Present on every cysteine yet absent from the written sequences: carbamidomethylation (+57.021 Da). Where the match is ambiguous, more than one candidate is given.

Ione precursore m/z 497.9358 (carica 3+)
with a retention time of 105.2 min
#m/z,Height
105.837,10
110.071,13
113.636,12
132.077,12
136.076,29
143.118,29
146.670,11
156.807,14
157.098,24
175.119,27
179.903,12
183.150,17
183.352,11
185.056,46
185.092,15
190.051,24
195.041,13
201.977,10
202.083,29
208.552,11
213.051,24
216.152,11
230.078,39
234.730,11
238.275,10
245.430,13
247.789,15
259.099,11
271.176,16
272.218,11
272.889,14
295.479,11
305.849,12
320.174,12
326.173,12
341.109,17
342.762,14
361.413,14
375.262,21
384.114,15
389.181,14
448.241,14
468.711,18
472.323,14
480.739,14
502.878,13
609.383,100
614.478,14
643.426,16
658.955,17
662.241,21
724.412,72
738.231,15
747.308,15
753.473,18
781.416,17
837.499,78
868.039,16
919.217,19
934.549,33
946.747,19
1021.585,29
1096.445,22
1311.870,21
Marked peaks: 110.07 = imm H, 175.12 = y1, 202.08 = a2, 213.05 = b2-17, 230.08 = b2, 271.18 = y2-17, 326.17 = internal-PLD, 341.11 = b4-17, 472.32 = y4, 609.38 = y5, 724.41 = y6, 837.50 = y7, 934.55 = y8, 1021.59 = y9
Match: DNAGLSPLDHALIR
P(correct): 99%
Not ruled out: none close
Modifications: none | Formula: C64H106N20O21 | Calculated mass: 1490.7841 Da | Precursor error: +1.0 ppm | Bonds covered: 8 of 13 | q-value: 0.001 | Protein match: Poly [ADP-ribose] polymerase (MGAL_10B032600, A0A8B6CYA7) | Residues: 1401-1414 | Organism: Mytilus galloprovincialis

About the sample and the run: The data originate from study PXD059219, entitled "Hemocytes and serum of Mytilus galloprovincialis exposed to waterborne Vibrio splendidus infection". The analysed material came from Mytilus galloprovincialis. Digestion: trypsin. Tandem mass spectra were obtained on LTQ Orbitrap Elite.